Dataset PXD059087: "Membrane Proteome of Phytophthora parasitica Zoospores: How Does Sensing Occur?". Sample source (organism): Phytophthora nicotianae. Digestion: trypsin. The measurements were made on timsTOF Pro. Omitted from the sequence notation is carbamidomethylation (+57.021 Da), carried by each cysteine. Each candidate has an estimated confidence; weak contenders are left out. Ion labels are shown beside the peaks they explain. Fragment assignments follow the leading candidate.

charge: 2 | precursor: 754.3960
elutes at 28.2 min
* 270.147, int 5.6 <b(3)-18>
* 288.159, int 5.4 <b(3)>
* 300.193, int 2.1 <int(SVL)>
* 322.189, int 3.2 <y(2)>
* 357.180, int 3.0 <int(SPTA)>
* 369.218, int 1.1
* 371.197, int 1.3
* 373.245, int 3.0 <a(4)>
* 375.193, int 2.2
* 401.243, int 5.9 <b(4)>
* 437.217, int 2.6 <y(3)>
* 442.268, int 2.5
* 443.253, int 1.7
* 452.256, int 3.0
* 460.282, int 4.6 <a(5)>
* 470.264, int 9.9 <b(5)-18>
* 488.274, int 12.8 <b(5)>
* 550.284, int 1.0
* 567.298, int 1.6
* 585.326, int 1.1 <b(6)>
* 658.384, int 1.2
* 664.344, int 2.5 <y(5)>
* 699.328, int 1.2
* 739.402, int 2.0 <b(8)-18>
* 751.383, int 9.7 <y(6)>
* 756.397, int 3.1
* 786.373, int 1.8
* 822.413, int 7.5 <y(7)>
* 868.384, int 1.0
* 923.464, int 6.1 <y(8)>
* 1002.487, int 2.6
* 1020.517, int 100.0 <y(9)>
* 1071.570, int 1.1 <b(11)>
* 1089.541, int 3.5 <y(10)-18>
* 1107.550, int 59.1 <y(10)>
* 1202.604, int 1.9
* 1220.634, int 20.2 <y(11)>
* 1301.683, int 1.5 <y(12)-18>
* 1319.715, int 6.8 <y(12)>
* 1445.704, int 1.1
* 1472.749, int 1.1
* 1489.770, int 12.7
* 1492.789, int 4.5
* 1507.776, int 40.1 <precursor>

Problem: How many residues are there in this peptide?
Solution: It contains 14 residues.

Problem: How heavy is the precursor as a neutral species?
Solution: Neutral mass = 2 × (m/z − 1.00728) = 1506.777 Da.

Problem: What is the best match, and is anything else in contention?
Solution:
1. TSVLSPTASNIDFR [0.99]

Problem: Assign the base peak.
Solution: It is y(9) at m/z 1020.517: the last 9 residues (PTASNIDFR), charge 1+.

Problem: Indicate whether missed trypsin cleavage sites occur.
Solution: None.

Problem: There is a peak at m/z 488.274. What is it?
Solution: The peak at m/z 488.274 belongs to b(5), i.e. the first 5 residues (TSVLS), charge 1+.

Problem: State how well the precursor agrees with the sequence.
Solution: A theoretical m/z of 754.3912 puts the error at +6.4 ppm.